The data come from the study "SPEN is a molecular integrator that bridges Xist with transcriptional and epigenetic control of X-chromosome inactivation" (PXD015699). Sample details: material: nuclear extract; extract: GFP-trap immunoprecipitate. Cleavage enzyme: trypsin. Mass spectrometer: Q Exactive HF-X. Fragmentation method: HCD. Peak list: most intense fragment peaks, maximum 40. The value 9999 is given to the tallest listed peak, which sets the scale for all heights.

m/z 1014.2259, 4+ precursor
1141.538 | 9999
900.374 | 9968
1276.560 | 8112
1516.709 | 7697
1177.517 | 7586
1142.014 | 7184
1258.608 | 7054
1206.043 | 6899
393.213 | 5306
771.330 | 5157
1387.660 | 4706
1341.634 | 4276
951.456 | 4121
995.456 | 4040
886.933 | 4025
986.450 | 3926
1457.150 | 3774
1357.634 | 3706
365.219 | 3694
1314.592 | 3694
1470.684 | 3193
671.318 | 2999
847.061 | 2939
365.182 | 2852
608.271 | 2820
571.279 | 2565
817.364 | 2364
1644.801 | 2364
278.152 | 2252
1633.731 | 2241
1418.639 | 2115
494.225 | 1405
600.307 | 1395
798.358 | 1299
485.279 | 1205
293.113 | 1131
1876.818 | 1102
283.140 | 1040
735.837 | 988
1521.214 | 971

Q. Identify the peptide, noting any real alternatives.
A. {"IIGGMWRDLTDEEKQEYLNEYEAEKIEYNESMK": 0.99}

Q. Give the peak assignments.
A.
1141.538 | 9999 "y(9)"
900.374 | 9968 "y(7)"
1276.560 | 8112 "y(31)^3+"
1516.709 | 7697 "b(13)"
1177.517 | 7586 "n/a"
1142.014 | 7184 "n/a"
1258.608 | 7054 "b(11)"
1206.043 | 6899 "n/a"
393.213 | 5306 "n/a"
771.330 | 5157 "y(6)"
1387.660 | 4706 "b(12)"
1341.634 | 4276 "y(11)"
951.456 | 4121 "b(16)^2+"
995.456 | 4040 "y(16)^2+"
886.933 | 4025 "b(15)^2+"
986.450 | 3926 "y(16)-H2O^2+"
1457.150 | 3774 "b(24)^2+"
1357.634 | 3706 "n/a"
365.219 | 3694 "n/a"
1314.592 | 3694 "n/a"
1470.684 | 3193 "y(12)"
671.318 | 2999 "y(11)^2+"
847.061 | 2939 "n/a"
365.182 | 2852 "y(3)"
608.271 | 2820 "y(5)"
571.279 | 2565 "y(9)^2+"
817.364 | 2364 "y(13)^2+"
1644.801 | 2364 "b(14)"
278.152 | 2252 "y(2)"
1633.731 | 2241 "y(13)"
1418.639 | 2115 "n/a"
494.225 | 1405 "y(4)"
600.307 | 1395 "n/a"
798.358 | 1299 "n/a"
485.279 | 1205 "n/a"
293.113 | 1131 "EY internal"
1876.818 | 1102 "y(15)"
283.140 | 1040 "n/a"
735.837 | 988 "y(12)^2+"
1521.214 | 971 "b(25)^2+"

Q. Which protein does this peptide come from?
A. SWI/SNF-related matrix-associated actin-dependent regulator of chromatin subfamily E member 1 (Smarce1, O54941), residues 99 to 131.